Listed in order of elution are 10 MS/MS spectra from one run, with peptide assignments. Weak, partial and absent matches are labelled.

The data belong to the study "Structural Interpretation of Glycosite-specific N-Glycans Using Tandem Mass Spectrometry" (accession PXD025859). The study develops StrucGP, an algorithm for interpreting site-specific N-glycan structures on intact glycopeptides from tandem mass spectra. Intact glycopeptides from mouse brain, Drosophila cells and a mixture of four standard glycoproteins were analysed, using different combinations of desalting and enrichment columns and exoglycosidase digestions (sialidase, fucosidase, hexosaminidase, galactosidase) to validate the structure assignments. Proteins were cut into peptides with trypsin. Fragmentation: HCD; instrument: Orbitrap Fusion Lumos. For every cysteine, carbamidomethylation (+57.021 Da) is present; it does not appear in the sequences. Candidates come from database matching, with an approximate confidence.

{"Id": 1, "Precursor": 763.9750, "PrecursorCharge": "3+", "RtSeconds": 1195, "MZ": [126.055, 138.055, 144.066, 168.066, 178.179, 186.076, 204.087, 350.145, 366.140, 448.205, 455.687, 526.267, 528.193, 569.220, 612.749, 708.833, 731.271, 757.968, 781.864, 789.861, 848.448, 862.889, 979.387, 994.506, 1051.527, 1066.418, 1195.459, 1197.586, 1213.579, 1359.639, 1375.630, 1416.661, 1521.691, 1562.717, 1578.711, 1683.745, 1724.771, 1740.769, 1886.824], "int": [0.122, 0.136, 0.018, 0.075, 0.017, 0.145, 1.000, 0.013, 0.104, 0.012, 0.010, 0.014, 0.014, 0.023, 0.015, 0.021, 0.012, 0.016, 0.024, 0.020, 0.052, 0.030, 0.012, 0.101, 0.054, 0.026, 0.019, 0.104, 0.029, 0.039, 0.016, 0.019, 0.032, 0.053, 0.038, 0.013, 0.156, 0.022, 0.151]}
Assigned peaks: y9+ 979.387, parent-H2O+++ 757.968
Sequence: RSSSGSTDSEESTDSEEEDGAK, 60%; HQSEQGNQGQESDSEAEGEDK picked at isotope +1, 15%
Another sequence also explains some of the peaks.
Observed mass: 2288.903 Da

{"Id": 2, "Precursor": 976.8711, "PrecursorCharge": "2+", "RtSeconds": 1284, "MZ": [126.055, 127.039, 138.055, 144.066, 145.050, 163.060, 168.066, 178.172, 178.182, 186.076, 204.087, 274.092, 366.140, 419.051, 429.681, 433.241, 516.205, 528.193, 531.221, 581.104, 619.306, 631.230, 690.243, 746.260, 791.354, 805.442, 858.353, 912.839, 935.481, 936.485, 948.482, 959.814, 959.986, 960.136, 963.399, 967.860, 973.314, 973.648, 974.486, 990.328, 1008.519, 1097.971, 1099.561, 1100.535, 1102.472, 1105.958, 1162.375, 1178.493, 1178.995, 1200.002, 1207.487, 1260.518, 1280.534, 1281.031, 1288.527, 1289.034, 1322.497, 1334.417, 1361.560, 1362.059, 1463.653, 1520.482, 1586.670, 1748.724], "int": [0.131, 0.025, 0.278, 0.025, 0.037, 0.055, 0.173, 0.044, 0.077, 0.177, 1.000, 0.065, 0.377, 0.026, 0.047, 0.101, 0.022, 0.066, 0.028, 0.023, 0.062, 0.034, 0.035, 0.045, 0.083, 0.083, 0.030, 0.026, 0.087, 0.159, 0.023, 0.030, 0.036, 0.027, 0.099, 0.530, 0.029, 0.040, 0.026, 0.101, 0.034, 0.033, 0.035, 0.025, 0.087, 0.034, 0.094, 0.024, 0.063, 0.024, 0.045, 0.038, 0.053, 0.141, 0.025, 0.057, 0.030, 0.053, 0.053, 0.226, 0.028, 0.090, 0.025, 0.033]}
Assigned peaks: y5+ 433.241, y7+ +AD 619.306, y9+ +GD 791.354, y11+ +GD 963.399, y14+ +DED 1322.497, b4+ 516.205, b5+ +D 631.230, b6+ +D 746.260, b8+ +ED 990.328, b10+ +GD 1162.375, b12+ +GD 1334.417, b14+ +AD 1520.482, b8-NH3+ 973.314, parent-H2O++ 967.860
Sequence: ERDDDDEDGDGDADGATGK, 90%
Theoretical neutral mass: 1951.7151 Da; Error: +6.4 ppm; Backbone bonds with an ion: 7 of 18; Observed mass: 1951.728 Da

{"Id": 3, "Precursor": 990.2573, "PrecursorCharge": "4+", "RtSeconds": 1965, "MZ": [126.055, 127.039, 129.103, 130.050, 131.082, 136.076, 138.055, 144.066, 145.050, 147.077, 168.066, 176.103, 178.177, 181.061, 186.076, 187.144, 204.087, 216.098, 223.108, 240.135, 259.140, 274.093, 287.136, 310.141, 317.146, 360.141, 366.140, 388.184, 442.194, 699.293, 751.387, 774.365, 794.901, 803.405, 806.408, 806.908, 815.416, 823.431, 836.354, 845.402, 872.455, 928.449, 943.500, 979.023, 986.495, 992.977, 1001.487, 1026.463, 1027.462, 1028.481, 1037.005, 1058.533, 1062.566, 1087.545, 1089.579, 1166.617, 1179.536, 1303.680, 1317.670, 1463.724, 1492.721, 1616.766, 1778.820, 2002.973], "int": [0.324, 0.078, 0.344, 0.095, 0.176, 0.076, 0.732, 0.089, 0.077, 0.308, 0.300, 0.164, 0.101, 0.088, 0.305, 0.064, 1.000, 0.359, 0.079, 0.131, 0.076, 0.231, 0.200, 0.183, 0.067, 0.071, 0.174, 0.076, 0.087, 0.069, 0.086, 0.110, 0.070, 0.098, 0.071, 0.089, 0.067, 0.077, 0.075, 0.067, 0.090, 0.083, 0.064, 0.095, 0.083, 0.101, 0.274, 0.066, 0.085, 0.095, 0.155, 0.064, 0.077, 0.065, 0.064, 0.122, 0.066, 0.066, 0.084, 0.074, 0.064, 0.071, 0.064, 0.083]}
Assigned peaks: y17++ 943.500, y18++ +A 979.023, b2+ +SQ 216.098, b17++ 1001.487, b18++ +A 1037.005, y1-H2O+ 129.103, b7-H2O+ 774.365, b7-NH3++ 388.184, b18-NH3++ 1028.481, imm. Y 136.076
Sequence: SQKATEFIDYSIEQSHHAILTPLQTHLTMKGSSMK, 50%
Observed mass: 3957.000 Da

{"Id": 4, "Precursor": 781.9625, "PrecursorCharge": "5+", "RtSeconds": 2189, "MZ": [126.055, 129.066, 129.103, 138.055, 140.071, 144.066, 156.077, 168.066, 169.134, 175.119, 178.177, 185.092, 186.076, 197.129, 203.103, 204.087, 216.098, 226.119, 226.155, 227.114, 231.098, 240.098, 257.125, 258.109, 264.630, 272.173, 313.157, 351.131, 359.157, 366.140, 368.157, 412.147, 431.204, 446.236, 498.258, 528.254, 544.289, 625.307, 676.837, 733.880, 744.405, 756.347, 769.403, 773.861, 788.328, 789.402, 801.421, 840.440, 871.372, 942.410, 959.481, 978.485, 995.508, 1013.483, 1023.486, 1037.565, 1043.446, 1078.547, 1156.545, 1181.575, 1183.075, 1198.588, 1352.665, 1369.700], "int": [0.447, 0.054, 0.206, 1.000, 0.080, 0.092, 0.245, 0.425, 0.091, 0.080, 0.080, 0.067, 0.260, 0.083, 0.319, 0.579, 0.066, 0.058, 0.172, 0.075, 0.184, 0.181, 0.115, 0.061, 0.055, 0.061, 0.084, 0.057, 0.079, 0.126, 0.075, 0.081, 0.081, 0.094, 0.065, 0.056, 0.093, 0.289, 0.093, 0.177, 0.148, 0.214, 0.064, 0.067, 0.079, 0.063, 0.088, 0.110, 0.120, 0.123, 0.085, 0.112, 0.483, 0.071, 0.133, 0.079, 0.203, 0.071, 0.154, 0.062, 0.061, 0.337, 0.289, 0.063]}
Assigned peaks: y1+ +R 175.119, y4+ +HSE 528.254, y4++ 264.630, y5+ +P 625.307, y5++ 313.157, y6+ +M 756.347, y7+ +D 871.372, y8+ +A 942.410, y10+ +LT 1156.545, y12+ +PV 1352.665, y12++ 676.837, y21++ 1183.075, b2+ +TE 231.098, b3+ +Q 359.157, a2+ 203.103
Sequence: TEQASEEHEQETAAPEHEGTHPKPVLTADMPHSER, 90%
Theoretical neutral mass: 3904.7558 Da; Error: +5.2 ppm; Backbone bonds with an ion: 11 of 34; Observed mass: 3904.776 Da

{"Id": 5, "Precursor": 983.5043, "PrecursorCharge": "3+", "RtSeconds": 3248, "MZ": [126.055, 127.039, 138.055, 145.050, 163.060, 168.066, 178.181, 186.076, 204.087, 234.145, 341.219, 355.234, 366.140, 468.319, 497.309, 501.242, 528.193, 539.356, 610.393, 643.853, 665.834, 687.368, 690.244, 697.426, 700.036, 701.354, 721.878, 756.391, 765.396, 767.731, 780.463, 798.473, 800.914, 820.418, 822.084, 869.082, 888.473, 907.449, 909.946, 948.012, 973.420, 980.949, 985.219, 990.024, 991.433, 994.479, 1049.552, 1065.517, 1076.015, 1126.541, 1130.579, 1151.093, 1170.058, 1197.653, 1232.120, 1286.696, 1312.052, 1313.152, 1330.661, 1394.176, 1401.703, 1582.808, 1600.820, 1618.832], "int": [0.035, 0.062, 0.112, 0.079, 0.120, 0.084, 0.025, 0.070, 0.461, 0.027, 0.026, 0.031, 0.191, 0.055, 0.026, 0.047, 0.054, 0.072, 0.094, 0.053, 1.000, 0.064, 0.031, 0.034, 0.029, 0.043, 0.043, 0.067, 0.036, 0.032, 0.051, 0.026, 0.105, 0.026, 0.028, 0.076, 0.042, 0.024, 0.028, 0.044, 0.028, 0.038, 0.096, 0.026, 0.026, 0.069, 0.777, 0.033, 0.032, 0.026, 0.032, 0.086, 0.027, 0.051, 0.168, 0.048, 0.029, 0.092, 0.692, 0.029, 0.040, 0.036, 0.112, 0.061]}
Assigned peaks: y2+ +SK 234.145, y8+ 820.418, y9+ +S 907.449, y10+ +S 994.479, y11+ +A 1065.517, y14+ +PPA 1330.661, y14++ 665.834, y15+ +A 1401.703, y15++ 701.354, y24++ 1076.015, y25++ +T 1126.541, y26++ +S 1170.058, b4+ 355.234, b5+ +L 468.319, b6+ +A 539.356, b7+ +A 610.393, b8+ +S 697.426, b9+ +T 798.473, b15+ 1286.696, b19+ 1618.832, b9-H2O+ 780.463, b14-H2O+ 1197.653, b19-H2O+ 1600.820
Sequence: VLAALAASTGSSSVASSSAPPAASSGQATTQSK, 90%
Theoretical neutral mass: 2947.4734 Da; Error: +6.0 ppm; Backbone bonds with an ion: 14 of 32; Observed mass: 2947.491 Da

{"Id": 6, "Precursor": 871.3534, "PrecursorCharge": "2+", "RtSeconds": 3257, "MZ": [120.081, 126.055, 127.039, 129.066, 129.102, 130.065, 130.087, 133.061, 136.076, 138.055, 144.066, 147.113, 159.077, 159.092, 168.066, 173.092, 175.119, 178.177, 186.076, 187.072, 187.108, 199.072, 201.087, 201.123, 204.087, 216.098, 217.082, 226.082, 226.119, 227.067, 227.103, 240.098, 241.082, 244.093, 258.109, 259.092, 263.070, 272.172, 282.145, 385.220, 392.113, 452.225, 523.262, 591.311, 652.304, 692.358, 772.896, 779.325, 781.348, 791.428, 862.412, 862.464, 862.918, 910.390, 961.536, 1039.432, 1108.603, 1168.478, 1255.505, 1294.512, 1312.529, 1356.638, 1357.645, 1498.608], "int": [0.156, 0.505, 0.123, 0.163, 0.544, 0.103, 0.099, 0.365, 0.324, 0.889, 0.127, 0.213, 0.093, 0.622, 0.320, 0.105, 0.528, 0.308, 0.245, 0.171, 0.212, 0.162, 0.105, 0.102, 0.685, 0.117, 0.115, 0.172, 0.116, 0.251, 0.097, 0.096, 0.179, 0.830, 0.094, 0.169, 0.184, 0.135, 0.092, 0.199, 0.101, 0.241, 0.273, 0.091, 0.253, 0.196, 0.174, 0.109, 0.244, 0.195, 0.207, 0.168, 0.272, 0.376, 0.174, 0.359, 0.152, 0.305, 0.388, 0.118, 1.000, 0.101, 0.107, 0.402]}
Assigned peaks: y1+ +R 175.119, y4+ +GGY 452.225, y5+ +A 523.262, y6+ +E 652.304, y7+ +E 781.348, y8+ +E 910.390, y9+ +E 1039.432, y10+ +E 1168.478, y11+ +S 1255.505, y12+ +G 1312.529, y13+ +W 1498.608, b2+ +DQ 244.093, y12-H2O+ 1294.512, b2-H2O+ 226.082, b2-NH3+ 227.067, a2+ 216.098, int. AG 129.066, int. EA-CO 173.092, int. SE-H2O 199.072, int. EA 201.087, int. SE 217.082, int. EAG-H2O 240.098, int. EE-H2O 241.082, int. EAG 258.109, int. EE 259.092, imm. Y 136.076, imm. W 159.092
Sequence: DQWGSEEEEEAGGYR, 99%
Theoretical neutral mass: 1740.6863 Da; Error: +3.4 ppm; Backbone bonds with an ion: 11 of 14; Observed mass: 1740.692 Da

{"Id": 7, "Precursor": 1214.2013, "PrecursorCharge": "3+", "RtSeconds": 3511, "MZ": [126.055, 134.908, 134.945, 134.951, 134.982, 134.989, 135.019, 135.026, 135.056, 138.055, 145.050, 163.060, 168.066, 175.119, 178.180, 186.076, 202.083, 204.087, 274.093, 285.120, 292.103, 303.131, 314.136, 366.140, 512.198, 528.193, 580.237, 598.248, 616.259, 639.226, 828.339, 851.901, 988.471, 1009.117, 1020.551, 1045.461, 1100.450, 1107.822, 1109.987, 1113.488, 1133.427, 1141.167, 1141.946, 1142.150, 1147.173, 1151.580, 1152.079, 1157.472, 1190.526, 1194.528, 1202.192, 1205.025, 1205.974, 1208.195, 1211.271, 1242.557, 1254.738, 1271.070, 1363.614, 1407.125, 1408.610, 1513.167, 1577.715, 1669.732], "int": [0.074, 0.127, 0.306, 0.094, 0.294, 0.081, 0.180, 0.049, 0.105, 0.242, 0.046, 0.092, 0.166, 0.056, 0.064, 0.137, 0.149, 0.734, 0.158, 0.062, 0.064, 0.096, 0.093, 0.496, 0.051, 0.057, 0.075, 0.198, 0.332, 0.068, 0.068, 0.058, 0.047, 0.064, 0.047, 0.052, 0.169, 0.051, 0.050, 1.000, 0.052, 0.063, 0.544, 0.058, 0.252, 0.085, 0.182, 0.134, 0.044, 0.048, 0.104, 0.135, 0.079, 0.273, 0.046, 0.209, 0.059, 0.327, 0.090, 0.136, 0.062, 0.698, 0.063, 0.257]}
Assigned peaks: y1+ +R 175.119, y9+ 988.471, y16++ 851.901, y19++ +EEE 1045.461, y20++ +E 1109.987, y23++ +PPA 1242.557, y24++ +G 1271.070, y26++ +GQ 1363.614, y27++ +S 1407.125, y29++ +PD 1513.167, y32++ +PSE 1669.732, y32+++ 1113.488, y33+++ +T 1147.173, b2+ +NS 202.083, b3+ +T 303.131, b6+ +PSE 616.259, b8+ +PD 828.339, b11+ +SGQ 1100.450, b12+ +G 1157.472, b3-H2O+ 285.120, b6-H2O+ 598.248, parent-H2O+++ 1208.195, int. PSE 314.136
Sequence: NSTPSEPDSGQGPPAEEEEGEEEAAKEEAEAQGVR, 90%
Theoretical neutral mass: 3639.5568 Da; Error: +6.9 ppm; Backbone bonds with an ion: 12 of 34; Observed mass: 3639.582 Da

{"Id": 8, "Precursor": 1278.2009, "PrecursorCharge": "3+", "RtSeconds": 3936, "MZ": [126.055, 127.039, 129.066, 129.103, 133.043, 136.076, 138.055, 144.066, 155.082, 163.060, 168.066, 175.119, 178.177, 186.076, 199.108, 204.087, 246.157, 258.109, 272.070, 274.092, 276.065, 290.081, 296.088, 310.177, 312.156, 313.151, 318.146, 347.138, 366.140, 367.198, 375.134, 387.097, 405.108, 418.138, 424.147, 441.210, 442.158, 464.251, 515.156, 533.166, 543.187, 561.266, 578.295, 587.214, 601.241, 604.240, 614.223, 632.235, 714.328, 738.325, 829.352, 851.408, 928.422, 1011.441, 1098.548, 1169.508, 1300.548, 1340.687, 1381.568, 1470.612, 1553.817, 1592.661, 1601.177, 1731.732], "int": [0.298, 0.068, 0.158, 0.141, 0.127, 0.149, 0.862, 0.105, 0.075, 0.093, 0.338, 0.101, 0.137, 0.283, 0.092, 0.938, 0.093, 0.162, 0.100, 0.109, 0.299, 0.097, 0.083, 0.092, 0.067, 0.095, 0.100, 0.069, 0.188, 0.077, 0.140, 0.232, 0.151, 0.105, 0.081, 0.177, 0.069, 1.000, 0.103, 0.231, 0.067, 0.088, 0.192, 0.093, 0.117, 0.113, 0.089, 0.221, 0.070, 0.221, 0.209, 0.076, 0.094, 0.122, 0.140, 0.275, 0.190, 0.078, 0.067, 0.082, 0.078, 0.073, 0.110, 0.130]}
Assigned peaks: y2+ +YK 310.177, y3+ +G 367.198, y4+ +P 464.251, y5+ +N 578.295, y6+ +C 738.325, y7+ +I 851.408, y8+ +C 1011.441, y10+ +GT 1169.508, y11+ +M 1300.548, y15+ 1731.732, y28++ 1601.177, b2+ +GA 129.066, b3+ +E 258.109, b4+ +C 418.138, b5+ +D 533.166, b6+ +V 632.235, y1-H2O+ 129.103, y5-NH3+ 561.266, y14-NH3++ 829.352, y28-NH3++ 1592.661, b5-H2O+ 515.156, b6-H2O+ 614.223, a6+ 604.240, int. DVP 312.156, int. PTN 313.151, int. PGY 318.146, int. CDV 375.134, int. ECD-H2O 387.097, int. ECD 405.108, int. PTNQ 441.210, int. PTNQC 601.241, int. PTNQCI 714.328, imm. C(cam) 133.043, imm. Y 136.076
Sequence: GAECDVPTNQCIDVACSSHGTCIMGTCICNPGYK, 90%
Theoretical neutral mass: 3831.5548 Da; Error: +6.8 ppm; Backbone bonds with an ion: 15 of 33; Observed mass: 3831.581 Da

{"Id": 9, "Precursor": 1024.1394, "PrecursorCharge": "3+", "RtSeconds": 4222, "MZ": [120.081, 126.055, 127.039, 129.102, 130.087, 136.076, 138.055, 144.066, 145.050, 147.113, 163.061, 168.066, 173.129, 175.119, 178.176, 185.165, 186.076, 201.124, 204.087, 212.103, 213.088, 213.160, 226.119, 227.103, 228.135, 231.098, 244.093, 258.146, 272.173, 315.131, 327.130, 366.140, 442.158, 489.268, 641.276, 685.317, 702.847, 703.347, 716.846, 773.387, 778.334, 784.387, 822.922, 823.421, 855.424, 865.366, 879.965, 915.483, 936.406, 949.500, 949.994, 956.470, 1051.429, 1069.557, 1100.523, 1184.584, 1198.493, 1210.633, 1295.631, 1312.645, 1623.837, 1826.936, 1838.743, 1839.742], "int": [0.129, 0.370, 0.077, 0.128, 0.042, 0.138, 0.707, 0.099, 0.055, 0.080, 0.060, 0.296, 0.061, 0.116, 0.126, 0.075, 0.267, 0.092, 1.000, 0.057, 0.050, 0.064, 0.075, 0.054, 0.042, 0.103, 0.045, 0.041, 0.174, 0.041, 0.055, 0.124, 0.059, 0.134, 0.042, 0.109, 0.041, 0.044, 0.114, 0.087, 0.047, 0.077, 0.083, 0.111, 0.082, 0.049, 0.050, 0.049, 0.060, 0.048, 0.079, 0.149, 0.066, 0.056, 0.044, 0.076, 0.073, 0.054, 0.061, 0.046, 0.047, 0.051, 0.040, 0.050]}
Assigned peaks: y1+ +K 147.113, y6+ 685.317, y7+ +V 784.387, y8+ +A 855.424, y9+ +T 956.470, y10+ +I 1069.557, y11+ +D 1184.584, y12+ +Q 1312.645, b2+ +TE 231.098, y1-H2O+ 129.102, y1-NH3+ 130.087, b2-H2O+ 213.088, imm. F 120.081, imm. Y 136.076
Sequence: TEFSGSNSSSETVLSSSAQDITAVNSSSYK, 90%
Theoretical neutral mass: 3069.3898 Da; Error: +2.1 ppm; Backbone bonds with an ion: 9 of 29; Observed mass: 3069.396 Da

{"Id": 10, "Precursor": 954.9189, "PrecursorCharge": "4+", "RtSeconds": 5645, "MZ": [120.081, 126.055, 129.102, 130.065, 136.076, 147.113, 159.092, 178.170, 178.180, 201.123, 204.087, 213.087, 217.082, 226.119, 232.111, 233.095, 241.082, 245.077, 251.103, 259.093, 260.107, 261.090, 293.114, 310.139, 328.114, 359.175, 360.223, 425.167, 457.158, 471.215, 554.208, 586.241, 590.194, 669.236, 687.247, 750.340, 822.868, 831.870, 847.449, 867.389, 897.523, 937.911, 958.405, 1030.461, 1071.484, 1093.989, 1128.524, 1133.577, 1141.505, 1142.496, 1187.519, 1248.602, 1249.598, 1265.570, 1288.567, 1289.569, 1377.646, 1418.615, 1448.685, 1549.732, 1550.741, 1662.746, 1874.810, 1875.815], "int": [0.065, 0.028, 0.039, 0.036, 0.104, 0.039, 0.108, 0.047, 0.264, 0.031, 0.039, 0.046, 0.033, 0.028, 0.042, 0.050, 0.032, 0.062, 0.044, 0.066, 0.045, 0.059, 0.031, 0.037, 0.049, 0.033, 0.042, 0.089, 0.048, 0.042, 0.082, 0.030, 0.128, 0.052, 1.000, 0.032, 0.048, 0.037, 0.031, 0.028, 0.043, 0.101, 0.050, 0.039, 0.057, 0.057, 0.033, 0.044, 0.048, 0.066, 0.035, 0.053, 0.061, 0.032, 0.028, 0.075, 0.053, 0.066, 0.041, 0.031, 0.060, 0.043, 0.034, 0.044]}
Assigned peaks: y5+ 590.194, y6+ +P 687.247, b3+ +FWH 471.215, b4+ +D 586.241, b8+ 958.405, b9+ +L 1071.484, b11+ +GH 1265.570, b13++ +FS 750.340, b14+ +Y 1662.746, b14++ 831.870, b16+ +PD 1874.810, b16++ 937.911, b19++ +PSQ 1093.989, y2-H2O+ 245.077, y6-H2O+ 669.236, b14-H2O++ 822.868, int. PD 213.087, int. TD 217.082, int. EE-H2O 241.082, int. SY 251.103, int. EE 259.093, int. PDP 310.139, int. PDD 328.114, int. PPDD 425.167, int. PDDE 457.158, int. PPDDE 554.208, imm. F 120.081, imm. Y 136.076, imm. W 159.092, b16+ M+1 1875.815
Sequence: FWHDSDAVLGHFSYPDPSQWTDEELGIPPDDED, 90%
Theoretical neutral mass: 3815.6176 Da; Error: +7.6 ppm; Backbone bonds with an ion: 11 of 32; Observed mass: 3815.646 Da